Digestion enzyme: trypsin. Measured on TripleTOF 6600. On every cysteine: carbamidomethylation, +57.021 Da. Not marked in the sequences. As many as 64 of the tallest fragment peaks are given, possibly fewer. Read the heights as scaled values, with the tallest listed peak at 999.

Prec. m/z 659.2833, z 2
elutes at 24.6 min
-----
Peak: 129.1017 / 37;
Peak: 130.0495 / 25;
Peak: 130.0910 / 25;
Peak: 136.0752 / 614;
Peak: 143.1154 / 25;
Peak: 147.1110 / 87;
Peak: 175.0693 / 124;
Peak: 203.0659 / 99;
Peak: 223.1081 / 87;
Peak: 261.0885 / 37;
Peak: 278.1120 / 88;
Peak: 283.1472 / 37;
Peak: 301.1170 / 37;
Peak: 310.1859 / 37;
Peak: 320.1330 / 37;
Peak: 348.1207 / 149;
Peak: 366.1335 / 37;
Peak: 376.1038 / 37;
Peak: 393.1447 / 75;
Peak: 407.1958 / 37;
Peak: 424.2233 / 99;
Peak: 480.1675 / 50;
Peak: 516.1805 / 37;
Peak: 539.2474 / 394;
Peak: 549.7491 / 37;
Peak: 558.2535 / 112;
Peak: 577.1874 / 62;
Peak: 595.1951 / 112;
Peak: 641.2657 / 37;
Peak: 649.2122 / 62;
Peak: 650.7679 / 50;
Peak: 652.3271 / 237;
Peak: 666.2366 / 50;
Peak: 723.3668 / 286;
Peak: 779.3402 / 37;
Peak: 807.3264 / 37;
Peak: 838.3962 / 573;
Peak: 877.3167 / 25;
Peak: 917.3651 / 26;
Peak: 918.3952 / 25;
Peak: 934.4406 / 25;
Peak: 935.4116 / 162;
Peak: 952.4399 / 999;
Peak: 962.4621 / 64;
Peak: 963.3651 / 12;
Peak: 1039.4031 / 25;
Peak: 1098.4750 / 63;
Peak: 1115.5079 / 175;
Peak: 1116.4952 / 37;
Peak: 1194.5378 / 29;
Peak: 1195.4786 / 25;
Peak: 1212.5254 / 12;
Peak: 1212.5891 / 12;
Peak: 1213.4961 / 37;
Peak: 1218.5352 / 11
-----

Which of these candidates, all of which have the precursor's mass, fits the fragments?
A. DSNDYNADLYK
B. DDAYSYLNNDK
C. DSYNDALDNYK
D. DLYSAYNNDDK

C, which is DSYNDALDNYK. A count of matched b and y ions gives 6 for A, 1 for B, 14 for C and 1 for D.

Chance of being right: 99%
Marked peaks: y1 at 147.1110; y3 at 424.2233; y4 at 539.2474; y5 at 652.3271; y6 at 723.3668; y7 at 838.3962; y8 at 952.4399; y9 at 1115.5079; y9²⁺ at 558.2535; b2 at 203.0659; b3 at 366.1335; b4 at 480.1675; b5 at 595.1951; b6 at 666.2366; y1-H2O at 129.1017; y3-NH3 at 407.1958; y8-H2O at 934.4406; y8-NH3 at 935.4116; y9-NH3 at 1098.4750; y9-NH3²⁺ at 549.7491; b3-H2O at 348.1207; b5-H2O at 577.1874; b6-NH3 at 649.2122; b8-NH3 at 877.3167; a2 at 175.0693; p-NH3²⁺ at 650.7679; internal-YN at 278.1120; imm. Y at 136.0752